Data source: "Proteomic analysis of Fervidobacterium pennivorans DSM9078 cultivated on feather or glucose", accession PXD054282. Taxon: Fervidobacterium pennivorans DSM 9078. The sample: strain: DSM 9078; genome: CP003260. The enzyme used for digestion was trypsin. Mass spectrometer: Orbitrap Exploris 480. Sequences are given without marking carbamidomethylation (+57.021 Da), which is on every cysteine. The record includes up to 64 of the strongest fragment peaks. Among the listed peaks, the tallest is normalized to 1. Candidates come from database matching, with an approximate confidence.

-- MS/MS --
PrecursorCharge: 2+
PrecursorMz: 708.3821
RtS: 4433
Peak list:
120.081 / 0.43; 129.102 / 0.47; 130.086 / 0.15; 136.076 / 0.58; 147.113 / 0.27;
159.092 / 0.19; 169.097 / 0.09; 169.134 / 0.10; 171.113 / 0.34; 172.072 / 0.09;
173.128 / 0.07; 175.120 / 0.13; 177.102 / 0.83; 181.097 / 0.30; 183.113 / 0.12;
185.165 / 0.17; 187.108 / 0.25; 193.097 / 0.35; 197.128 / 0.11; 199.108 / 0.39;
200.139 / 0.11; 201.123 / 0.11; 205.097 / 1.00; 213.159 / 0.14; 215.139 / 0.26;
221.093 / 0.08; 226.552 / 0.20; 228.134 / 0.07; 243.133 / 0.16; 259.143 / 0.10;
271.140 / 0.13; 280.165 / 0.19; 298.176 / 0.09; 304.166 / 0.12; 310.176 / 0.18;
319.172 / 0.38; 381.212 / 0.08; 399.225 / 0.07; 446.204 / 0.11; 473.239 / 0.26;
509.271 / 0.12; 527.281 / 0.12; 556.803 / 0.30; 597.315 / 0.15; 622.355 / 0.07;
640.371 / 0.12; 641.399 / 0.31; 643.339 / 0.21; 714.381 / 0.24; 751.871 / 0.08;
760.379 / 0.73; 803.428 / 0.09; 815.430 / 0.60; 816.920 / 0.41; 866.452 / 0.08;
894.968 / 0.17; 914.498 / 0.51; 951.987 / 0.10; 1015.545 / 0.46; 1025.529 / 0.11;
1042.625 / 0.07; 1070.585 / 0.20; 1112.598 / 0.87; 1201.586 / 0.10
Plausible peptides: {"GFVPTVTAGIYYK": "99%"}
Monoisotopic mass: 1414.7497 Da | Precursor mass error: -0.0 ppm | Protein: Phenylalanine--tRNA ligase beta subunit (pheT, H9UCZ5) | Protein's organism: Fervidobacterium pennivorans | Precursor neutral mass: 1414.750 Da
Fragment annotation:
147.113,y1
310.176,y2
473.239,y3
643.339,y5
714.381,y6
815.430,y7
914.498,y8
1015.545,y9
1112.598,y10
556.803,y10^2
205.097,b2
304.166,b3
129.102,y1-H2O
130.086,y1-NH3
177.102,a2
169.134,internal VP-CO
171.113,internal GI
173.128,internal TV-CO
181.097,internal PT-H2O
183.113,internal TV-H2O
197.128,internal VP
199.108,internal PT
201.123,internal TV
280.165,internal VPT-H2O
298.176,internal VPT
399.225,internal PTVT
527.281,internal PTVTAG
120.081,Imm-F
136.076,Imm-Y